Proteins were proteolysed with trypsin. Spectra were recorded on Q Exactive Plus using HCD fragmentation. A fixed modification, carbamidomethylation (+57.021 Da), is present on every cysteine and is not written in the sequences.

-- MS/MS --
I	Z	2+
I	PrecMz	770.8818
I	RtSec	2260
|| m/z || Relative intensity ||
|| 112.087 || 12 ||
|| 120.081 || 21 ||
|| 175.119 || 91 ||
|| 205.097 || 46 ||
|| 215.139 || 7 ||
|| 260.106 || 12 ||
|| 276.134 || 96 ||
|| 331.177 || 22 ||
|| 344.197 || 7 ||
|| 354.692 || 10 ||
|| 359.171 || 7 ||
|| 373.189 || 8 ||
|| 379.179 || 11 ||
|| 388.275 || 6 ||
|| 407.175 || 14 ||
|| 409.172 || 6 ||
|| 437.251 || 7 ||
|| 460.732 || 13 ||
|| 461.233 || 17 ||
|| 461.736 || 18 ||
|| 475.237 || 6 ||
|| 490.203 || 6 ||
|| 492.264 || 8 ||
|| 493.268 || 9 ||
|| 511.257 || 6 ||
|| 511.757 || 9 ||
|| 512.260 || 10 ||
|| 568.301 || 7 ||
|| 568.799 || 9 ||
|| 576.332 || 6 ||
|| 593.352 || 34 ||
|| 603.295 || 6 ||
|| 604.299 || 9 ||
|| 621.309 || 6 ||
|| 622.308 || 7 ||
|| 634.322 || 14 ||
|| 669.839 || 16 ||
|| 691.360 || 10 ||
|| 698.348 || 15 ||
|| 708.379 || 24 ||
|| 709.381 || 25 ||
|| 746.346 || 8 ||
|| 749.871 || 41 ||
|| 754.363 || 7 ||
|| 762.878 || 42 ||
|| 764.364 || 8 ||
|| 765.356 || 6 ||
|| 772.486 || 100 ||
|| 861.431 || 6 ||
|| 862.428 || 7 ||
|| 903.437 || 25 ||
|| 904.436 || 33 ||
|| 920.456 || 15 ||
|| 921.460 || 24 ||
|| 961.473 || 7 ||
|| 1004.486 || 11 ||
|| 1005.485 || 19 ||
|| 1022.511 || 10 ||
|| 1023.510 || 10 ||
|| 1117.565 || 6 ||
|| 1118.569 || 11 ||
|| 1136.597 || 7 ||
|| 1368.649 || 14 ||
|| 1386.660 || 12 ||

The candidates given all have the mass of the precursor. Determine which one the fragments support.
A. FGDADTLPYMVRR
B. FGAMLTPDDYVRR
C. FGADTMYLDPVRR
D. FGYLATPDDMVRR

Answer: B

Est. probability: 99%
Annotated peaks: 112.09 = imm R-17, 120.08 = imm F, 175.12 = y1, 205.10 = b2, 260.11 = internal GAM, 276.13 = b3, 373.19 = internal GAML, 379.18 = a4, 407.18 = b4, 460.73 = y7^2, 511.26 = y8^2, 593.35 = y4, 603.30 = b6-18, 621.31 = b6, 708.38 = y5, 746.35 = internal PDDYVR, 903.44 = y7-17, 920.46 = y7, 1004.49 = y8-17, 1117.57 = y9-17